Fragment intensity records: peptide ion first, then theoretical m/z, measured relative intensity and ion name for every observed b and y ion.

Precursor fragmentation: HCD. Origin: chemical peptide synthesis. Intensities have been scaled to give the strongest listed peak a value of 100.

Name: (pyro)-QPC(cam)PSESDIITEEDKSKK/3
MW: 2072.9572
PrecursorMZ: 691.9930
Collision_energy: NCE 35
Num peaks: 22
147.11 23 y1
209.09 35 b2
275.21 9 y2
362.24 13 y3
369.12 100 b3
482.75 8 y8++
490.33 18 y4
539.29 5 y9++
595.83 3 y10++
605.36 9 y5
696.86 9 y12++
734.40 12 y6
761.39 6 y13++
804.90 10 y14++
853.43 41 y15++
863.45 16 y7
964.49 61 y8
1077.58 33 y9
1190.66 8 y10
1305.69 6 y11
1392.72 7 y12
1521.76 4 y13

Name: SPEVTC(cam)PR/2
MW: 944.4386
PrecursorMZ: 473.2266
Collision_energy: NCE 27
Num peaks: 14
175.12 1 y1
185.09 30 b2
267.13 4 y4++
272.17 13 y2
314.13 36 b3
381.18 1 y6++
413.20 11 b4
429.71 100 y7++
432.20 14 y3
514.25 2 b5
533.25 76 y4
632.32 56 y5
761.36 64 y6
858.41 3 y7

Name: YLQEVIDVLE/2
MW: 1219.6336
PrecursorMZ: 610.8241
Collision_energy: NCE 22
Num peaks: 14
148.06 68 y1
261.14 77 y2
277.15 4 b2
360.21 3 y3
405.21 5 b3
475.24 23 y4
534.26 8 b4
588.32 11 y5
633.32 30 b5
746.41 26 b6
861.44 48 b7
944.49 4 y8
960.50 100 b8
1073.59 23 b9

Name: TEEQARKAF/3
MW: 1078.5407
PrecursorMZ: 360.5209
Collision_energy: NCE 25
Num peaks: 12
166.09 10 y1
231.10 16 b2
237.12 7 y2
296.68 3 y5++
360.71 12 y6++
365.22 2 y3
425.23 80 y7++
457.74 4 b8++
489.75 100 y8++
521.32 3 y4
592.36 13 y5
720.42 8 y6